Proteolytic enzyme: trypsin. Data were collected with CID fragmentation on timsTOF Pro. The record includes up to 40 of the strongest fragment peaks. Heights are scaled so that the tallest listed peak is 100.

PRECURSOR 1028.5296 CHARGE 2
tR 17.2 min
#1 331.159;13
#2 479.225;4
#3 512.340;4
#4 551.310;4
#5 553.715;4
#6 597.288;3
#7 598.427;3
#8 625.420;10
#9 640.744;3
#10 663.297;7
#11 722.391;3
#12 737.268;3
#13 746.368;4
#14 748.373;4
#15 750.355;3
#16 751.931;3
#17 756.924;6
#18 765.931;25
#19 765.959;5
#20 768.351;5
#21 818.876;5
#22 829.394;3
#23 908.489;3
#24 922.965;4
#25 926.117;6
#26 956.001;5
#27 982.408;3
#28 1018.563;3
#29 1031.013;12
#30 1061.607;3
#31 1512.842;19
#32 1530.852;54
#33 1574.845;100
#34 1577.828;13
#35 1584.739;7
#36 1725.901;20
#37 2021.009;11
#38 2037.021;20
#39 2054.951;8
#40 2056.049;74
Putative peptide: VLLSVLGNHQGAGFANFPSQ
Match probability: 80%
Assignments: p 2056.049; b17 1725.901; y3 331.159; b6 625.420; y6 663.297; b5 512.340; b11-NH3^2 551.310; b10 1061.607